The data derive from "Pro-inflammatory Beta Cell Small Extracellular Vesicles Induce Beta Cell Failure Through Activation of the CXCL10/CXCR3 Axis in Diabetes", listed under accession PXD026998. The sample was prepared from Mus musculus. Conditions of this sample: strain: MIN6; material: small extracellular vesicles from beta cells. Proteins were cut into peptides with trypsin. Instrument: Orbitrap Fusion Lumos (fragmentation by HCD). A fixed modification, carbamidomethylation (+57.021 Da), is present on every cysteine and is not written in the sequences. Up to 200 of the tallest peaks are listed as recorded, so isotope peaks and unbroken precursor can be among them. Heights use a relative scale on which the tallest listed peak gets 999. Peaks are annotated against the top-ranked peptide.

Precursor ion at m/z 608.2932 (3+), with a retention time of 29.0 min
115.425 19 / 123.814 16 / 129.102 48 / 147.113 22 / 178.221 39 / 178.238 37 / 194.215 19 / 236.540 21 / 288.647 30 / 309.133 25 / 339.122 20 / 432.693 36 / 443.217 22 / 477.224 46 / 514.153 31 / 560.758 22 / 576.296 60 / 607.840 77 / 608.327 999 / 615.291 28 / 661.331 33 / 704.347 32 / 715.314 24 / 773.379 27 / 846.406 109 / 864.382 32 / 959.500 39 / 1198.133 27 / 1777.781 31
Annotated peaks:
147.113,y1 +K
661.331,y6
846.406,y8 +GQ
959.500,y9 +L
309.133,b3 +HGN
477.224,b5 +PA
576.296,b6 +V
288.647,b6++
704.347,b7 +Q
864.382,b8 +C
432.693,b8++
129.102,y1-H2O
615.291,y11-H2O++
Best hit: HGNPAVQCLGQGQSQNK
Est. probability: 99%
Lower-ranked matches: none close
PTMs: only the fixed ones; Monoisotopic mass: 1821.8540 Da; Precursor error: +2.1 ppm; Share of listed intensity explained: 27%; Bond coverage: 8 of 16; Taxon: Mus musculus